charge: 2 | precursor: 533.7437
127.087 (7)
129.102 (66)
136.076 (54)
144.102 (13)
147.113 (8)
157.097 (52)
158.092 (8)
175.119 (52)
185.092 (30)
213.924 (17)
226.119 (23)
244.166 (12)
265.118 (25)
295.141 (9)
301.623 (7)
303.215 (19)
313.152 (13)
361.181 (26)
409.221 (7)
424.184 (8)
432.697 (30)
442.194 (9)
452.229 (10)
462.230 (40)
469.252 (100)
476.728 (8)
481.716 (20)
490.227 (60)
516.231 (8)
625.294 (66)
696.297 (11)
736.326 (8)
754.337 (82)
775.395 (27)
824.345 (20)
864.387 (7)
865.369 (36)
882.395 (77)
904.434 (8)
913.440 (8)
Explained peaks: Y immonium at 136.08, a2 at 157.10, y1-NH3 at 158.09, y1 at 175.12, b2 at 185.09, internal-PQ at 226.12, internal-YT at 265.12, b3-H2O at 295.14, b3 at 313.15, y3 at 361.18, b4-H2O at 424.18, y7-H2O^2 at 432.70, b4 at 442.19, y4 at 462.23, y8-NH3^2 at 481.72, y8^2 at 490.23, y5 at 625.29, y6-H2O at 736.33, y6 at 754.34, y7-H2O at 864.39, y7-NH3 at 865.37, y7 at 882.40
What it could be:
1. SPQEYTGER 99%
Molecular formula: C44H67N13O18; Calculated monoisotopic mass: 1065.4727 Da; Cleavages seen: 7 of 8; Observed mass: 1065.473 Da; Order not fixed by the main ion series: G7-E8

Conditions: Enzyme used for proteolysis: trypsin. Acquisition details: instrument Q Exactive HF, fragmentation HCD.